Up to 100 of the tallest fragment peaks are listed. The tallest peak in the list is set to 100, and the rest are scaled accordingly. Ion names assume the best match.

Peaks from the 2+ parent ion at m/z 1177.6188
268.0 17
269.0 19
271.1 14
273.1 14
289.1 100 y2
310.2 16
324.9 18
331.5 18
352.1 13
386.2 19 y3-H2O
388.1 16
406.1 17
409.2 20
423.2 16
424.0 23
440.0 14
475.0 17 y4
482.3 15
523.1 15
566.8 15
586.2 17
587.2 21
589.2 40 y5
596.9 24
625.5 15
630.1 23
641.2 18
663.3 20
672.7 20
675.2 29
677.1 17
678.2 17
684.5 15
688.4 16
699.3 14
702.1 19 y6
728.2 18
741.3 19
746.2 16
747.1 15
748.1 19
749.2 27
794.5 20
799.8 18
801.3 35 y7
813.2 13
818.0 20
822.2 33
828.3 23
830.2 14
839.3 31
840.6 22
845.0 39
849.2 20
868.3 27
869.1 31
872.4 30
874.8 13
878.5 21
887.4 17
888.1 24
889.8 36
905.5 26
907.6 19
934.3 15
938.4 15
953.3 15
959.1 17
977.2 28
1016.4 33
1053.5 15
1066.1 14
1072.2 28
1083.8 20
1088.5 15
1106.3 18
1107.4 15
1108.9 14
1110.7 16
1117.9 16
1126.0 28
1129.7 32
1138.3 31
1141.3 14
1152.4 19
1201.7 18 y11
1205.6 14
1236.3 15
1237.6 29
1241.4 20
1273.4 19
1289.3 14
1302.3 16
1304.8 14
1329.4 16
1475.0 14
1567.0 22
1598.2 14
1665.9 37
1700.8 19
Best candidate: VSTGNPVIINGTEGTIVLNAN[Deamidated]NR
Match probability: 55%

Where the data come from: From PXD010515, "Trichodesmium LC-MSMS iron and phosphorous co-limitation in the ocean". The specimen is from Trichodesmium erythraeum IMS101. Proteins were digested with trypsin. The instrument used was Orbitrap Fusion. Fragment m/z values are accurate only to about 0.5.